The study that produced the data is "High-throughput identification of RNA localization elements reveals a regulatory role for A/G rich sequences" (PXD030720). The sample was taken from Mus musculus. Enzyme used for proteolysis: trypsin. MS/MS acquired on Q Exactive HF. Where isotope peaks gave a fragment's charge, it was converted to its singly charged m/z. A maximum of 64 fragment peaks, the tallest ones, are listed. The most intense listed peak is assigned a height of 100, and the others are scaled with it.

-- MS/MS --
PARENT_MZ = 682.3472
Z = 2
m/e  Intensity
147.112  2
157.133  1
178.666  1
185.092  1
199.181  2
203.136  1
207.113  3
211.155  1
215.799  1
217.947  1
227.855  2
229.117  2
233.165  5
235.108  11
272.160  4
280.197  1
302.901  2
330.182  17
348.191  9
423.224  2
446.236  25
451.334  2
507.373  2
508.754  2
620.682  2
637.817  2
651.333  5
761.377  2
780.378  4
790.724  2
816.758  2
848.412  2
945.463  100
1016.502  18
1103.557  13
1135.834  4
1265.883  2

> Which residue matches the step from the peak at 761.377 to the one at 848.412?
The spacing of 87.035 matches serine (S), whose residue mass is 87.032.

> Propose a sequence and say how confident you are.
FSIAPSSLDPSSR
Chance of being right: 99%

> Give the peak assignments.
185.092 [internal-PS], 207.113 [a2], 229.117 [internal-LD], 235.108 [b2], 272.160 [internal-SIA], 330.182 [b3-H2O], 348.191 [b3], 446.236 [y4], 508.754 [y10^2+], 761.377 [y7], 848.412 [y8], 945.463 [y9], 1016.502 [y10]

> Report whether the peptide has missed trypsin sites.
There are none.